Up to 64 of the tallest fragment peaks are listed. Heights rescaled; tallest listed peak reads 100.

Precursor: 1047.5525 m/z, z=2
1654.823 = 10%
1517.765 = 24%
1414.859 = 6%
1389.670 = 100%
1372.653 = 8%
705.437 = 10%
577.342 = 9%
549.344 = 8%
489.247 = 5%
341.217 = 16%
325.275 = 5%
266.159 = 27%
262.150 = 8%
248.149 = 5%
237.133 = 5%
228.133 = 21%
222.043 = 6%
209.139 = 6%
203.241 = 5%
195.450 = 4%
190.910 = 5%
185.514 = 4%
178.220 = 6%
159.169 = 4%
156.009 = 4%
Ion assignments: 1389.67 (y12) | 266.16 (internal-HK) | 1517.77 (y13) | 228.13 (b2) | 341.22 (b3) | 705.44 (b6) | 1654.82 (y14) | 577.34 (b5) | 1372.65 (y12-NH3) | 549.34 (a5) | 209.14 (internal-VH-CO) | 237.13 (internal-VH)
Peptide: VQLVHKPTGIQIQC(+57.02)SETR - very likely, 90%
Mods: carbamidomethylation on C14
Formula: C89H152N28O28S
Theoretical neutral mass: 2093.1052 Da
Mass error: -7.0 ppm
Backbone bonds with an ion: 5 of 17
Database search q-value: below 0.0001
Protein: Peptide chain release factor 2 (Fjoh_2553, A5FGT8)

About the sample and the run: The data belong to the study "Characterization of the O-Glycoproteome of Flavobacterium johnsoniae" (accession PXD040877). Sample species: Flavobacterium johnsoniae UW101. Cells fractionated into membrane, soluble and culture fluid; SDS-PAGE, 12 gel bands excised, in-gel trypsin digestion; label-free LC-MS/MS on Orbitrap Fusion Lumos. Recorded for this sample: strain: UW101; material: soluble fraction; extract: SDS-PAGE gel bands, trypsin digest. The digest was prepared with trypsin. Spectrometer: Orbitrap Fusion Lumos.